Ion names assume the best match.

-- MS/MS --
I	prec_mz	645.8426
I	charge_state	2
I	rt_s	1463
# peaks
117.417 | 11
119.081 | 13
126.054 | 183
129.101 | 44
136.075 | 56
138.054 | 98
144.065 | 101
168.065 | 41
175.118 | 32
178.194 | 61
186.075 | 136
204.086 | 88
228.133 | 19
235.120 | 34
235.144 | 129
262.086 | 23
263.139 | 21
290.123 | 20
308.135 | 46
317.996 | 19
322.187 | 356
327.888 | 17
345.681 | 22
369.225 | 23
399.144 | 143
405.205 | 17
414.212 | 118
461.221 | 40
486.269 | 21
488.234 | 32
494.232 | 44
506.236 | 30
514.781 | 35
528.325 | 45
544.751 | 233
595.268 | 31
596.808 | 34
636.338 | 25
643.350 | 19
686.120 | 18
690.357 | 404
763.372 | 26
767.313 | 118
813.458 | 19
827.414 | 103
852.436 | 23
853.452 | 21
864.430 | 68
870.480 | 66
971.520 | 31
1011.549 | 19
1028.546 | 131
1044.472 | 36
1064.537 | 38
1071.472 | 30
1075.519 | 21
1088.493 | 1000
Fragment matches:
1028.546,y10
235.144,a2
870.480,y8
136.075,imm(Y)
528.325,y4
514.781,y10++
175.118,y1
971.520,y9
763.372,b8
853.452,y8-NH3
486.269,y9++
263.139,b2
643.350,y5
813.458,y7
Suggested sequence: YVGTGGIDQKPR (confidence 0.90)
PTMs: none; Formula: C56H91N17O18; Calculated monoisotopic mass: 1289.6728 Da; Error: -1.7 ppm; Cleavages seen: 7 of 11; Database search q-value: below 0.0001; From protein: Cell surface hyaluronidase CEMIP2 (CEMIP2, Q9UHN6); Position in protein: 847-858; Taxon: Homo sapiens; Observed mass: 1289.671 Da

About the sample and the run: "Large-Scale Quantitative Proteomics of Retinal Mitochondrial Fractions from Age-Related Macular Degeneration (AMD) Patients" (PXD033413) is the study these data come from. Species: Homo sapiens. Sample details: material: retinal pigment epithelium, organelle-enriched fraction; clinical group: early AMD (Minnesota Grading System stage 2). The digesting enzyme was trypsin. Mass spectrometer used: Orbitrap Fusion Lumos.